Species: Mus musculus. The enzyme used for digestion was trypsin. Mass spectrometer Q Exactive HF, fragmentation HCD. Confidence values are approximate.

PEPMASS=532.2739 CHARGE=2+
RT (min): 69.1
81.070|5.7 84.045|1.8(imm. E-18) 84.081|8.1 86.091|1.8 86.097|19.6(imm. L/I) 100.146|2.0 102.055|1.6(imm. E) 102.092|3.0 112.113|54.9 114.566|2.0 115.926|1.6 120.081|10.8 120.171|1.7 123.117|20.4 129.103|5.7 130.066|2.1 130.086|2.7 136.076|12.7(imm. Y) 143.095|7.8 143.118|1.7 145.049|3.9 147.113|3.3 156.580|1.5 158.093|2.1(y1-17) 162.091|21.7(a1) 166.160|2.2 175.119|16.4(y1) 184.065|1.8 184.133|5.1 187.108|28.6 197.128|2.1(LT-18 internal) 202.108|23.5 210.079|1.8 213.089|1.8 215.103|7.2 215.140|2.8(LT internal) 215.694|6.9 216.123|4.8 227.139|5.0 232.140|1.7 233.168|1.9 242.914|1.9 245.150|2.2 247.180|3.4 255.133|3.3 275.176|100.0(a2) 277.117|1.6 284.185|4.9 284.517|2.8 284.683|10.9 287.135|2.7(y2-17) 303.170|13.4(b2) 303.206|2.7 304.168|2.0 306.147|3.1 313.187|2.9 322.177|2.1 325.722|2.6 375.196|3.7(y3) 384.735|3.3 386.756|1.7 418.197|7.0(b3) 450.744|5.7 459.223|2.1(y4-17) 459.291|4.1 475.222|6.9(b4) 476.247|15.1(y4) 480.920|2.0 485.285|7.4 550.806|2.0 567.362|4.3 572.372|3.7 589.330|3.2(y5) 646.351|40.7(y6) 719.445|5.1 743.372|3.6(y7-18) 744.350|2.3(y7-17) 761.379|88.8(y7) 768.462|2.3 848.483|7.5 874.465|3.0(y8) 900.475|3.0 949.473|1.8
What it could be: {"[Delta:H(2)C(2)]-YLDGLTAER": "leaning, 75%"}
Measured neutral mass: 1062.533 Da